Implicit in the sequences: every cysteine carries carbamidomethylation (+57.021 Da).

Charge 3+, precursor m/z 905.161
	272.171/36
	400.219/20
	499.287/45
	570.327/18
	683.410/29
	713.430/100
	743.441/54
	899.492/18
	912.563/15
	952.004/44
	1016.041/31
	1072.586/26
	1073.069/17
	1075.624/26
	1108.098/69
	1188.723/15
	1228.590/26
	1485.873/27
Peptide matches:
#1 VGDKVALQGNMDPTVLYAKPEAIRK: 0.90
Modified residues: none | Formula: C120H201N33O36S | Bonds covered: 10 of 24 | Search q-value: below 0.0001 | Residues the ladder does not order: V1-K4, G9-D12, P13-V15, A18-K19, P20-K25
Peaks accounted for:
ion	m/z
b4	400.219
b5	499.287
b6	570.327
b7	683.410
y6	713.430
y13^2	743.441
p-NH3^3	899.492
y8	912.563
y17^2	952.004
y18^2	1016.041
y19^2	1072.586
y9	1075.624
y20^2	1108.098
y10	1188.723
b12	1228.590
y13	1485.873

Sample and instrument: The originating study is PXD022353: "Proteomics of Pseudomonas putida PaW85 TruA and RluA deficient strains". Source species: Pseudomonas putida KT2440. Conditions of this sample: strain: PaW85 (KT2440 isogenic); material: whole cells; genotype: wild type; medium: M9 glucose + casamino acids; time: mid-log phase. Protease used: trypsin. The peptides were measured on LTQ Orbitrap XL.